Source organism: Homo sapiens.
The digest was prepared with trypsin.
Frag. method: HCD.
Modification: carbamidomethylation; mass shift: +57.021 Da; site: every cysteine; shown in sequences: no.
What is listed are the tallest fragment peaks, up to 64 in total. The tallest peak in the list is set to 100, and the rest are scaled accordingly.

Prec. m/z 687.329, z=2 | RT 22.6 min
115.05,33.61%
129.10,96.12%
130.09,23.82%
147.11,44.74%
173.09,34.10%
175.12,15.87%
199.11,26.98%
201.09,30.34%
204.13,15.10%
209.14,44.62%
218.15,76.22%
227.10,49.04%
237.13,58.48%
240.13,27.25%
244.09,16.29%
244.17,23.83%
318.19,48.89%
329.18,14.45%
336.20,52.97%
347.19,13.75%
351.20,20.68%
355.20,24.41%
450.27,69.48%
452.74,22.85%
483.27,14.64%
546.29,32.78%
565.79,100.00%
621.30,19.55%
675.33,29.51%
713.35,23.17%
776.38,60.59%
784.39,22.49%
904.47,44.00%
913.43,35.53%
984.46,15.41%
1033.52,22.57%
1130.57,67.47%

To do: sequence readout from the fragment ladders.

The precursor's neutral mass is 1372.643 Da, given m/z 687.329 and charge 2+.

y ladder (C-terminus first), start = water + proton (19.018):
y1 147.11: +128.09 = K
y2 218.15: +71.04 = A
y3 347.19: +129.04 = E
y 546.29: +199.10 = possibly A + Q (order not shown)
y 675.33: +129.04 = E
y 776.38: +101.05 = T
y 904.47: +128.09 = K
y 1033.52: +129.05 = E
y 1130.57: +97.05 = P
Delta (MH+ - last y): 243.08 = possibly D + Q, or E + N (order not shown)

b fragments, read from the N-terminus, starting with one proton (1.007):
b 115.05: +114.04 = maybe N, or G + G
b 244.09: +129.04 = E

So far the sequence reads [114.04 Da]EPEKTE[199.10 Da]EAK, with masses in place of the unread parts.

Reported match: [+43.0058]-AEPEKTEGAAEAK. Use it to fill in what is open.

- [+43.0058]-A: calculated 114.043, observed 114.04
- GAA: calculated 199.096, observed 199.10
The whole peptide comes to 1372.647 Da, against 1372.643 measured.

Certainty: secure, 99%
Peak labels: 115.05 = b1 | 129.10 = y1-H2O | 130.09 = y1-NH3 | 147.11 = y1 | 173.09 = int(AE-CO) | 199.11 = int(EP-CO) | 201.09 = int(AE) | 218.15 = y2 | 227.10 = int(EP) | 244.09 = b2 | 329.18 = y3-H2O | 347.19 = y3 | 355.20 = int(PEK) | 452.74 = y9++ | 546.29 = y6 | 565.79 = y11++ | 621.30 = y12-H2O++ | 675.33 = y7 | 776.38 = y8 | 904.47 = y9 | 1033.52 = y10 | 1130.57 = y11